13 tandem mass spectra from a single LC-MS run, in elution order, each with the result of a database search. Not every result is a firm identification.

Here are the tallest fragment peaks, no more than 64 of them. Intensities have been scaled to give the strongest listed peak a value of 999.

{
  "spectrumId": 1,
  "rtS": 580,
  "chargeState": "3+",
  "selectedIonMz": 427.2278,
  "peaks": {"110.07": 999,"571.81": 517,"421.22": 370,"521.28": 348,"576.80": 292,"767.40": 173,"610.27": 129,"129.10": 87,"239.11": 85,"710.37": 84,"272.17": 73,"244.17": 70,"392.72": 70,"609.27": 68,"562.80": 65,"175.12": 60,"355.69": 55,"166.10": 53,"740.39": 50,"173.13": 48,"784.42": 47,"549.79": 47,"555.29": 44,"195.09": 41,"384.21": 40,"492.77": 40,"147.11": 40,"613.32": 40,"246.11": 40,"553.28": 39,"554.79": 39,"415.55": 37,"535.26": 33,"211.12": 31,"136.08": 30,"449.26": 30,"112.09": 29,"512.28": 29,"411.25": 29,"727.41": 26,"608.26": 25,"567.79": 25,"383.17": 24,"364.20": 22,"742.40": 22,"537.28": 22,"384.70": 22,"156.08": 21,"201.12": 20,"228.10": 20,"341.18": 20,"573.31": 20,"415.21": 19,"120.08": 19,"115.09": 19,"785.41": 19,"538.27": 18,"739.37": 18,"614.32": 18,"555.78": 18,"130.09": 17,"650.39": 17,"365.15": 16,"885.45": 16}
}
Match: HTGSIGPW[Oxidation]RPR (leaning, 70%); or none of these (doubtful, 30%)
Labelled peaks: 175.12 y1 +R, 272.17 y2 +P, 727.41 y5 +PW[Oxidation]R, 364.20 y5++, 784.42 y6 +G, 392.72 y6++, 449.26 y7++ +I, 492.77 y8++ +S, 521.28 y9++ +G, 571.81 y10++ +T, 239.11 b2 +HT, 383.17 b4 +GS, 553.28 b6 +IG, 411.25 y3-NH3, 613.32 y4-NH3, 710.37 y5-NH3, 355.69 y5-NH3++, 767.40 y6-NH3, 384.21 y6-NH3++, 512.28 y9-H2O++, 562.80 y10-H2O++, 365.15 b4-H2O, 535.26 b6-H2O, 211.12 a2, 421.22 parent-H2O+++, 173.13 int(SI-CO), 201.12 int(SI), 228.10 int(TGS-H2O), 246.11 int(TGS), 110.07 immonium H, 112.09 immonium R-NH3

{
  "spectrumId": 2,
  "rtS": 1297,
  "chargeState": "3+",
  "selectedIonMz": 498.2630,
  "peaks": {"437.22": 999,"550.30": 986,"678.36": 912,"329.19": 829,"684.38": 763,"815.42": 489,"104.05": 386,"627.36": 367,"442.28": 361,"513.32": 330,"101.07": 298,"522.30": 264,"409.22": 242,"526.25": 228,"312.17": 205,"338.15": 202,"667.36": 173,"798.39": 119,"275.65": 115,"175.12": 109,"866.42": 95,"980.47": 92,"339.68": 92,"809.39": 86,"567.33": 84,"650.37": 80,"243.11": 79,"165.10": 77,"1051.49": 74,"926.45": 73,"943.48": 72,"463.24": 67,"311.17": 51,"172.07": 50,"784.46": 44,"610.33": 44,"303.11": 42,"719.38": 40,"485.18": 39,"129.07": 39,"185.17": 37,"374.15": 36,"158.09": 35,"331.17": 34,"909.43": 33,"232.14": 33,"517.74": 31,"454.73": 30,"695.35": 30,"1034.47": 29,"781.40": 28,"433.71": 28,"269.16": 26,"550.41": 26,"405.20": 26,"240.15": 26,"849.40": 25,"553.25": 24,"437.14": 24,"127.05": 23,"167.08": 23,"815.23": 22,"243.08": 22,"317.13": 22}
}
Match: no peptide assigned

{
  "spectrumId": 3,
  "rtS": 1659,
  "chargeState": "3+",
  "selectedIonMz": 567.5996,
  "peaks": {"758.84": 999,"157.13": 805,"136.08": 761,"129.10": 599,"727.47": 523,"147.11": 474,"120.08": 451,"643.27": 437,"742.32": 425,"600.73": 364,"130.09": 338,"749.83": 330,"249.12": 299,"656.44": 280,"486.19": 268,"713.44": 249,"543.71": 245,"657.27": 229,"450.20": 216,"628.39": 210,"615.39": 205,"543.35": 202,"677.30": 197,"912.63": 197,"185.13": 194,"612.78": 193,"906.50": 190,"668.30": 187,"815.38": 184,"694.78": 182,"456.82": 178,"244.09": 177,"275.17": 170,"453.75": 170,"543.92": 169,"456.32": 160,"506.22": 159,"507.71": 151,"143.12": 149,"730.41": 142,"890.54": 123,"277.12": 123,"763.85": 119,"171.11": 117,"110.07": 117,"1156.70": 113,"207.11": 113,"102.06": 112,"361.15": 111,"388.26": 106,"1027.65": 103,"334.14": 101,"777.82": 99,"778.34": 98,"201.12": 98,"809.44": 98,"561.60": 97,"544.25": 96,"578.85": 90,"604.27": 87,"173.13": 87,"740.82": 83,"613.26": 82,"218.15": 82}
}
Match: ALYENGIGDDGGIIGAK + a calcium ion in place of two protons (+37.947 Da) (site open) (fairly confident, 90%)
Labelled peaks: 147.11 y1 +K, 218.15 y2 +A, 275.17 y3 +G, 388.26 y4 +I, 615.39 y7 +GGI, 730.41 y8 +D, 612.78 y13++, 677.30 y14++ +E, 758.84 y15++ +Y, 506.22 y15+++, 815.38 y16++ +L, 543.92 y16+++, 185.13 b2 +AL, 129.10 y1-H2O, 130.09 y1-NH3, 201.12 y2-NH3, 604.27 y13-NH3++, 668.30 y14-H2O++, 749.83 y15-H2O++, 157.13 a2, 561.60 parent-H2O+++, 102.06 immonium E, 136.08 immonium Y

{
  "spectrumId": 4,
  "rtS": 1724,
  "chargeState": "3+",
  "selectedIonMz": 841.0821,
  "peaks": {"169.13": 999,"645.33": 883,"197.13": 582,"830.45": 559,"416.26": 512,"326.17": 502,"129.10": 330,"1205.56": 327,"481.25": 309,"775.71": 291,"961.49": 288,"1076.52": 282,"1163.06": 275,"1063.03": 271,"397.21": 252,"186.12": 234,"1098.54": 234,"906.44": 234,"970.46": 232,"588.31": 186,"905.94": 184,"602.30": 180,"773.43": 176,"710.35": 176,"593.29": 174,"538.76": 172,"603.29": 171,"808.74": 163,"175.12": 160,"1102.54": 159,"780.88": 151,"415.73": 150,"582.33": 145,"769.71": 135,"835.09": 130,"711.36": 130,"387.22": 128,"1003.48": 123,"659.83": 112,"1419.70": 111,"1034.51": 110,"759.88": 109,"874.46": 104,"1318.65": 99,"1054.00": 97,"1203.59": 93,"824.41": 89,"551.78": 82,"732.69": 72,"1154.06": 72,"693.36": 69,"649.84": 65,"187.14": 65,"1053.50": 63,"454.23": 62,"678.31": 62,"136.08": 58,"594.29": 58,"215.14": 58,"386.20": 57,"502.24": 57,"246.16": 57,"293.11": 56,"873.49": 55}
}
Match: not identified

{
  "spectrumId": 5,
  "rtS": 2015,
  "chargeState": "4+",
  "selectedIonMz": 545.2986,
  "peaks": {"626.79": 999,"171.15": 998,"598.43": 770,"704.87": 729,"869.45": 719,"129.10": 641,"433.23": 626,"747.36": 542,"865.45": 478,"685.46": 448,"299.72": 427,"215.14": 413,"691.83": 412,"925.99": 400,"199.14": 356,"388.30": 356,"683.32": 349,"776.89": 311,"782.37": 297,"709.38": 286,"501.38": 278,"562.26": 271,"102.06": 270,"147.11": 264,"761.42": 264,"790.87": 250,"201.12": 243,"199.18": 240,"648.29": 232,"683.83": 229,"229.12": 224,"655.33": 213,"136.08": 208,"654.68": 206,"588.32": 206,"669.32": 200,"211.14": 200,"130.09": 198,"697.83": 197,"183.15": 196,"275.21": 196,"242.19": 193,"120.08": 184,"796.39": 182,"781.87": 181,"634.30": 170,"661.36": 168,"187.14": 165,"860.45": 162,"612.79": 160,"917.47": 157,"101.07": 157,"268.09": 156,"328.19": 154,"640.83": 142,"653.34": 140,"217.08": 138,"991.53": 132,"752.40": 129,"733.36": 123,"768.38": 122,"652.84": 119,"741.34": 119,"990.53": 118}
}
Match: VVEISEISVEEIQSPILKK plus a potassium ion in place of a proton (+37.956 Da), site not determined (fairly confident, 90%)
Labelled peaks: 147.11 y1 +K, 275.21 y2 +K, 388.30 y3 +L, 501.38 y4 +I, 598.43 y5 +P, 299.72 y5++, 685.46 y6 +S, 661.36 y11++, 704.87 y12++ +S, 761.42 y13++ +I, 869.45 y15++ +SE, 925.99 y16++ +I, 990.53 y17++ +E, 199.14 b2 +VV, 328.19 b3 +E, 129.10 y1-H2O, 130.09 y1-NH3, 652.84 y11-NH3++, 752.40 y13-H2O++, 860.45 y15-H2O++, 171.15 a2, 101.07 immonium Q, 102.06 immonium E, 653.34 y11-NH3++ isotope

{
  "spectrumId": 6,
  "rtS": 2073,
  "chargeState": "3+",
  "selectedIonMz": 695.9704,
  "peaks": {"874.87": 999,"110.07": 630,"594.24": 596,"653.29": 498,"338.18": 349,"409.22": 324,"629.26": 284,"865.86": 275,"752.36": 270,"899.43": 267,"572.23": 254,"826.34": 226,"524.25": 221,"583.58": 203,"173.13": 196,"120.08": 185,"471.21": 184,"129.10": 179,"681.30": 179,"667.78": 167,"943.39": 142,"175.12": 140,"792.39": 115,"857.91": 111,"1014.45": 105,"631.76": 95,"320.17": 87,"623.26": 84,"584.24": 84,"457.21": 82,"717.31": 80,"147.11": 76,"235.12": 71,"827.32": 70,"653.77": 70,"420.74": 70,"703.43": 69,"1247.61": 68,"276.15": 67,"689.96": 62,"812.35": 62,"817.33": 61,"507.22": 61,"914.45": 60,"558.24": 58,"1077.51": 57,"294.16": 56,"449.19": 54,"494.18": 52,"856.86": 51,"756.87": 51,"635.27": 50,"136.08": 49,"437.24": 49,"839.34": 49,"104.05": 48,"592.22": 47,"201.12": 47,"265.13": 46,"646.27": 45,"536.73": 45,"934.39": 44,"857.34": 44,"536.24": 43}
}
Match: TVHPPLEEMDFVEDYAR plus a calcium ion in place of two protons (+37.947 Da), site not determined (fairly confident, 90%)
Labelled peaks: 175.12 y1 +R, 409.22 y3 +YA, 524.25 y4 +D, 653.29 y5 +E, 752.36 y6 +V, 899.43 y7 +F, 1014.45 y8 +D, 826.34 y13++, 874.87 y14++ +P, 583.58 y14+++, 943.39 y15++ +H, 201.12 b2 +TV, 338.18 b3 +H, 471.21 b8++, 536.73 b9++ +M, 594.24 b10++ +D, 667.78 b11++ +F, 717.31 b12++ +V, 839.34 b14++ +ED, 507.22 y4-NH3, 635.27 y5-H2O, 629.26 y10-NH3++, 817.33 y13-H2O++, 865.86 y14-H2O++, 934.39 y15-H2O++, 320.17 b3-H2O, 173.13 a2, 689.96 parent-H2O+++, 235.12 int(HP), 104.05 immonium M, 110.07 immonium H, 120.08 immonium F, 136.08 immonium Y

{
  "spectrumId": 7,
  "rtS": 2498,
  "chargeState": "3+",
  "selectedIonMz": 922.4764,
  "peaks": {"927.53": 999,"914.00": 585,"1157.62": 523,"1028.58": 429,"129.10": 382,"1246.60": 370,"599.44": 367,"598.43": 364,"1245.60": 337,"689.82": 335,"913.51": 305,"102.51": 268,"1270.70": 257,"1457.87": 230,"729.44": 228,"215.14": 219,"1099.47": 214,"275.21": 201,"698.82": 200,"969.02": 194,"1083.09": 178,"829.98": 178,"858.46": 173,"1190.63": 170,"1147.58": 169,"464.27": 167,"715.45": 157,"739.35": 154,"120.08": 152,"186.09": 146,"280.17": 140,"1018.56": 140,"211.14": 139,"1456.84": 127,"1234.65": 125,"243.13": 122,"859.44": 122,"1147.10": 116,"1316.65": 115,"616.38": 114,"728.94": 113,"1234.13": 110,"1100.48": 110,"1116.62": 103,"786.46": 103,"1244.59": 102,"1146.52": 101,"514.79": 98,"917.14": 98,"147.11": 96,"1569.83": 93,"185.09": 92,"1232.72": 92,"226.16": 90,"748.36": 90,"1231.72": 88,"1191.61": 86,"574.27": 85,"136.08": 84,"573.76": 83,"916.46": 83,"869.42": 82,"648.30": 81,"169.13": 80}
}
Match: unidentified

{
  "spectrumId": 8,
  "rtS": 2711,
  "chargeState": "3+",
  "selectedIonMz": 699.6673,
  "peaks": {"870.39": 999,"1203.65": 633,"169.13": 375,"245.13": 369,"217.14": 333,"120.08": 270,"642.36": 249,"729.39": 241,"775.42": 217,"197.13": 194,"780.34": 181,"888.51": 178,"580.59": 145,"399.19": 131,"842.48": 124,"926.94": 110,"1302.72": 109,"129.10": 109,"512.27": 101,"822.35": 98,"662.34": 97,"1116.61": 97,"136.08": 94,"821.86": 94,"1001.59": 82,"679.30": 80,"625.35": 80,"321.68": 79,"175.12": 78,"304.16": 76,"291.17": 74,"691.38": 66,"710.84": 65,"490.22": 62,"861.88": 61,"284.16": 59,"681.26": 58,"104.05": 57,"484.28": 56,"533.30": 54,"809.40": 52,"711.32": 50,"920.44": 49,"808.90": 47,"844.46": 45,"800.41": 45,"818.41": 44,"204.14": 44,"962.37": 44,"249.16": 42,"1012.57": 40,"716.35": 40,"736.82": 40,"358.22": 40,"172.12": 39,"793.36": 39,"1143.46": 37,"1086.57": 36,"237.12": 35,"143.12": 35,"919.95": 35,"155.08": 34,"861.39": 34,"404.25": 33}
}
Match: MLIPGLDGAIMEMNVGEER, carrying a sodium ion in place of a proton (+21.982 Da) at an undetermined site (fairly confident, 90%)
Labelled peaks: 175.12 y1 +R, 304.16 y2 +E, 490.22 y4 +GE, 679.30 y12++, 736.82 y13++ +D, 793.36 y14++ +L, 821.86 y15++ +G, 870.39 y16++ +P, 580.59 y16+++, 926.94 y17++ +I, 245.13 b2 +ML, 358.22 b3 +I, 861.39 y16-H2O++, 861.88 y16-NH3++, 217.14 a2, 104.05 immonium M

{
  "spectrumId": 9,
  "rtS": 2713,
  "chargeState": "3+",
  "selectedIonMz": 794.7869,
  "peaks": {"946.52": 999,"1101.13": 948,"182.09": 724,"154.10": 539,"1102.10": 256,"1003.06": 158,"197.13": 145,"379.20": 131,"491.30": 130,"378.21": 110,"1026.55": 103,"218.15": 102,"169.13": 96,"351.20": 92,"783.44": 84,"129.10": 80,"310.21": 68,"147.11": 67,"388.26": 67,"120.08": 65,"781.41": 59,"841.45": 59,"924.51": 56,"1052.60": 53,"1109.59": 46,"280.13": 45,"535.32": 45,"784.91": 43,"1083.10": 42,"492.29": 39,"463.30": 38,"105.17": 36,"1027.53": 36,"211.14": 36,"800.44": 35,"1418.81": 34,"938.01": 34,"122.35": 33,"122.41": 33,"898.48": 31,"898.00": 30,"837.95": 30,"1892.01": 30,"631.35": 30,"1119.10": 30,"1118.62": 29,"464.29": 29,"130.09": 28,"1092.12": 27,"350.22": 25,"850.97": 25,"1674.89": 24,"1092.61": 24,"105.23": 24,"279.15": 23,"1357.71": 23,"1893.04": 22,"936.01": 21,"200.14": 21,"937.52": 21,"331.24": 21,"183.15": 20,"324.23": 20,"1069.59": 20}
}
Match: no reliable match

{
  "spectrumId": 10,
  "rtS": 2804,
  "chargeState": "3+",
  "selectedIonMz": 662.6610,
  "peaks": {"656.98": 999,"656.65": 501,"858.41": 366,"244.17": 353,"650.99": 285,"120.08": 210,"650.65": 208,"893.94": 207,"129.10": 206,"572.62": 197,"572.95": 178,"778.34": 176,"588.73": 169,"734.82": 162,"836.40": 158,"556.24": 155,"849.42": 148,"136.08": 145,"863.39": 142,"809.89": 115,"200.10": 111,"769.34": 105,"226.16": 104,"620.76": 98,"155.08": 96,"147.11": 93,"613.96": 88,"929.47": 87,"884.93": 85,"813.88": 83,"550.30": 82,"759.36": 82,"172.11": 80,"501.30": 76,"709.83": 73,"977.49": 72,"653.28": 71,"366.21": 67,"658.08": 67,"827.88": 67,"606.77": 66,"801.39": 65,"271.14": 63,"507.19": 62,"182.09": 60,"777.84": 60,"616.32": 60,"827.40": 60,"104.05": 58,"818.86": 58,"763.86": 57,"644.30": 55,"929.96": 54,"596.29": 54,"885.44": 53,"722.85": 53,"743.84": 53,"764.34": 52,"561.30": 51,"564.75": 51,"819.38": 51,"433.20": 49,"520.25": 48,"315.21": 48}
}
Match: QAAPTVIFFDEIDSVAPK, carrying a potassium ion in place of a proton (+37.956 Da) at an undetermined site (fairly confident, 90%)
Labelled peaks: 147.11 y1 +K, 244.17 y2 +P, 315.21 y3 +A, 501.30 y5 +SV, 616.32 y6 +D, 709.83 y12++, 759.36 y13++ +V, 809.89 y14++ +T, 858.41 y15++ +P, 893.94 y16++ +A, 200.10 b2 +QA, 271.14 b3 +A, 129.10 y1-H2O, 226.16 y2-H2O, 801.39 y14-NH3++, 849.42 y15-H2O++, 884.93 y16-H2O++, 885.44 y16-NH3++, 182.09 b2-H2O, 550.30 b6-H2O, 172.11 a2, 656.65 parent-H2O+++, 656.98 parent-NH3+++, 120.08 immonium F

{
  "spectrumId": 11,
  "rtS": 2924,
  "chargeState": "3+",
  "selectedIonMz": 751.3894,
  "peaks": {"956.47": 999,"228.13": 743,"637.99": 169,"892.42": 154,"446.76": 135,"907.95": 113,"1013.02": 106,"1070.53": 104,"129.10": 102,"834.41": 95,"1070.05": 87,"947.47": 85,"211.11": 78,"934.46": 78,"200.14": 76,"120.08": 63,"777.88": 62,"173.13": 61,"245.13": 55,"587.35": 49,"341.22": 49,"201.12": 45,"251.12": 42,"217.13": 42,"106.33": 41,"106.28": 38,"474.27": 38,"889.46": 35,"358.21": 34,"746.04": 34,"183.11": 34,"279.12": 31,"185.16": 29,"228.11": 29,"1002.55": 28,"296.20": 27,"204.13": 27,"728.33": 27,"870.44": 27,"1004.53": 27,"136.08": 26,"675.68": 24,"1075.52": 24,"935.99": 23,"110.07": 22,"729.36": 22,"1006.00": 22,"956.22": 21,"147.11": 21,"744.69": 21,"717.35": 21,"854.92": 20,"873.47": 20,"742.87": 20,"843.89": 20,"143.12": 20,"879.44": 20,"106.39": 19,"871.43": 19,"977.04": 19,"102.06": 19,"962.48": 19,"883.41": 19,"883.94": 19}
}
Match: LNIPFIVVTGGPMLPGEFQGK + a calcium ion in place of two protons (+37.947 Da) (site open) (tentative, 40%); or none of these (tentative, 60%)
Labelled peaks: 147.11 y1 +K, 204.13 y2 +G, 728.33 y14++, 777.88 y15++ +V, 834.41 y16++ +I, 907.95 y17++ +F, 956.47 y18++ +P, 637.99 y18+++, 1013.02 y19++ +I, 675.68 y19+++, 1070.05 y20++ +N, 228.13 b2 +LN, 341.22 b3 +I, 129.10 y1-H2O, 947.47 y18-H2O++, 211.11 b2-NH3, 200.14 a2, 173.13 int(VT-CO), 183.11 int(VT-H2O), 201.12 int(VT), 217.13 int(PF-CO), 245.13 int(PF), 358.21 int(IPF), 120.08 immonium F

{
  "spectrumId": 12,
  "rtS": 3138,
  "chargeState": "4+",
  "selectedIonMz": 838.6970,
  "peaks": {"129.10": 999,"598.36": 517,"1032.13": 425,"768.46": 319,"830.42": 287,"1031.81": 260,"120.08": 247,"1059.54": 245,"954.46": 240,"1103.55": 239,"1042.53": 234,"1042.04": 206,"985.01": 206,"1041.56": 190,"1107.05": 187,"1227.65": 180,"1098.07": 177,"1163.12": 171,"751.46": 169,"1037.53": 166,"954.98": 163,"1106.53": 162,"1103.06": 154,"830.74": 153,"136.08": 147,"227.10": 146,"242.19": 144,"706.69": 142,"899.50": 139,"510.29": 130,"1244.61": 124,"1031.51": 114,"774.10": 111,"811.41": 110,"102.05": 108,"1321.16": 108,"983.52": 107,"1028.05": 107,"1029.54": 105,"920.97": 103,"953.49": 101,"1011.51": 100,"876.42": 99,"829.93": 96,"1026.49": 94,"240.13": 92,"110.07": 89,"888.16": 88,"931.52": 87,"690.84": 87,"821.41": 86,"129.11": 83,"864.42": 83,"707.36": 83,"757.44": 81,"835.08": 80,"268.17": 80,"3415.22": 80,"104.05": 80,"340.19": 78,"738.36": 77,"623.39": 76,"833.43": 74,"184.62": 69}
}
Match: IKPEIAVIGPESPLGVGASDLLEEMGIPTVGPK with a potassium ion in place of a proton (+37.956 Da) (unlocalised) (tentative, 40%); or none of these (tentative, 60%)
Labelled peaks: 598.36 y6, 768.46 y8 +GI, 899.50 y9 +M, 876.42 y17++, 954.46 y19++ +GV, 1059.54 y21++ +PL, 1103.06 y22++ +S, 1244.61 y25++ +GPE, 242.19 b2 +IK, 751.46 b7, 985.01 b20++, 1041.56 b21++ +L, 1098.07 b22++ +L, 1321.16 b26++, 129.10 y1-H2O, 1011.51 y10-NH3, 268.17 int(IGP), 340.19 int(PEI), 510.29 int(PEIAV), 102.05 immonium E, 104.05 immonium M

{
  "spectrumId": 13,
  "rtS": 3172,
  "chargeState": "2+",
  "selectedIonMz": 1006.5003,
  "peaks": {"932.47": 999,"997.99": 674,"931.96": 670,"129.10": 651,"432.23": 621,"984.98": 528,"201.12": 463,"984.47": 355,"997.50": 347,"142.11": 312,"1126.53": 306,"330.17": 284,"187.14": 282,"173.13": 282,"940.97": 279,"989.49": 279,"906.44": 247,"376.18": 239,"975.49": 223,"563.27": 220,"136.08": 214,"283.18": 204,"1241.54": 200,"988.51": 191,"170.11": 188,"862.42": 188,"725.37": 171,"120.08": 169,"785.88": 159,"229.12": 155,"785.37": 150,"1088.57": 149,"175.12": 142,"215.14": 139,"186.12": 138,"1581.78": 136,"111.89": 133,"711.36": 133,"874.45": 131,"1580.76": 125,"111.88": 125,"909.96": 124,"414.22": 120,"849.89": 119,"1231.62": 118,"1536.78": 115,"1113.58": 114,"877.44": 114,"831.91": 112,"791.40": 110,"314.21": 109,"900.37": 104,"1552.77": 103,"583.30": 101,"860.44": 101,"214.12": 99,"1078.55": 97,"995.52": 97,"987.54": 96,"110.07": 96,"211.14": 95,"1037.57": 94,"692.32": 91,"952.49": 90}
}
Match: TVLENTLDLLGIEMPGKM with a potassium ion in place of a proton (+37.956 Da) (unlocalised) (fairly confident, 90%)
Labelled peaks: 432.23 y4, 563.27 y5 +M, 692.32 y6 +E, 862.42 y8 +GI, 975.49 y9 +L, 1088.57 y10 +L, 1241.54 y11 +D[Cation:K], 785.37 y14++ +NTL, 849.89 y15++ +E, 906.44 y16++ +L, 201.12 b2 +TV, 314.21 b3 +L, 1580.76 b14, 931.96 b17++ +PGK, 173.13 a2, 1552.77 a14, 997.50 parent-H2O++, 997.99 parent-NH3++, 283.18 int(PGK), 785.88 y14++ isotope, 932.47 b17++ isotope, 1581.78 b14 isotope

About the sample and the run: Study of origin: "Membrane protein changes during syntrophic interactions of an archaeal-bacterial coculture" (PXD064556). The study covers Nitratidesulfovibrio vulgaris str. Hildenborough and Methanococcus maripaludis S2. Conditions of this sample: treatment: monoculture; material: whole cells; medium: CCMA medium, anaerobic, 37 °C; time: stationary phase. Digestion was done with trypsin. Fragmentation was carried out by HCD, with Orbitrap Exploris 480 as the instrument.